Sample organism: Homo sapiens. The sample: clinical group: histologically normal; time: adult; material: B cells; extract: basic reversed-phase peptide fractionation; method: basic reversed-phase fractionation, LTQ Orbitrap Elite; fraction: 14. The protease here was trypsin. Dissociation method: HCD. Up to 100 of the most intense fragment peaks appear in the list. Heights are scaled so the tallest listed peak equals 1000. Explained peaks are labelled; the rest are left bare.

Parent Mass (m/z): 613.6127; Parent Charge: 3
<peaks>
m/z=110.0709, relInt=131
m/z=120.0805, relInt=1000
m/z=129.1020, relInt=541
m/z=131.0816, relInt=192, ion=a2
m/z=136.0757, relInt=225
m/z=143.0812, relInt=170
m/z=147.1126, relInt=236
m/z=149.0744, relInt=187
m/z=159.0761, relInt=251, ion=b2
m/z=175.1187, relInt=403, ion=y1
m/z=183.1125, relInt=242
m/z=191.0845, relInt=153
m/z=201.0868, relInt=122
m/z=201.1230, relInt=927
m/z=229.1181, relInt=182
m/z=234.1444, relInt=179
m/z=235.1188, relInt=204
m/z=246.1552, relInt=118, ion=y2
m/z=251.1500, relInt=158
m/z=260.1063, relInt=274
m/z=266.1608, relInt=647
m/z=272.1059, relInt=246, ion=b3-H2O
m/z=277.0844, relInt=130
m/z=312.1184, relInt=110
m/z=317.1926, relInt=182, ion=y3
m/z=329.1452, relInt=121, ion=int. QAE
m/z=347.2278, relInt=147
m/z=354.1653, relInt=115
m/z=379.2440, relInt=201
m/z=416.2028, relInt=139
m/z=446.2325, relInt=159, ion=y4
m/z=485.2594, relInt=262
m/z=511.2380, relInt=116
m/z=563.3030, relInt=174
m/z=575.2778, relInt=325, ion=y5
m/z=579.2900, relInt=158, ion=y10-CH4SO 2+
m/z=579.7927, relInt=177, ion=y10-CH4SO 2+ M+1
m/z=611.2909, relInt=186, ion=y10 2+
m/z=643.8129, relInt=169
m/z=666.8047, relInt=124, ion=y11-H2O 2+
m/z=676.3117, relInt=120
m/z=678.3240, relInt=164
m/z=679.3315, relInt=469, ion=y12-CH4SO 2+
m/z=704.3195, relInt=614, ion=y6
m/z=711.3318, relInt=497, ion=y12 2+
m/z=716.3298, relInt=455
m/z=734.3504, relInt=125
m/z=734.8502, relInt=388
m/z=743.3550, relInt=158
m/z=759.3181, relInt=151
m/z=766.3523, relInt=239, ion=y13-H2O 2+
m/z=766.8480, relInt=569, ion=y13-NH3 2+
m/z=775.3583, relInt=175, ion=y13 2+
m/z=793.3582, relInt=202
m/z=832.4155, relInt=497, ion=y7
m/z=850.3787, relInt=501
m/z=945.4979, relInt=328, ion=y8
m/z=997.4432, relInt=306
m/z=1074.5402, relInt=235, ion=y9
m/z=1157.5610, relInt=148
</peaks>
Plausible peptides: {"ASMQAEM(+15.99)ELKEEEAAR": 0.99}
PTMs: oxidation on M7
Formula: C73H123N21O30S2
Theoretical neutral mass: 1837.8186 Da
Share of listed intensity explained: 39%
Cleavages seen: 13 of 15
Protein: Differentially expressed in FDCP 6 homolog (DEF6, Q9H4E7)
Protein's organism: Homo sapiens
Observed mass: 1837.816 Da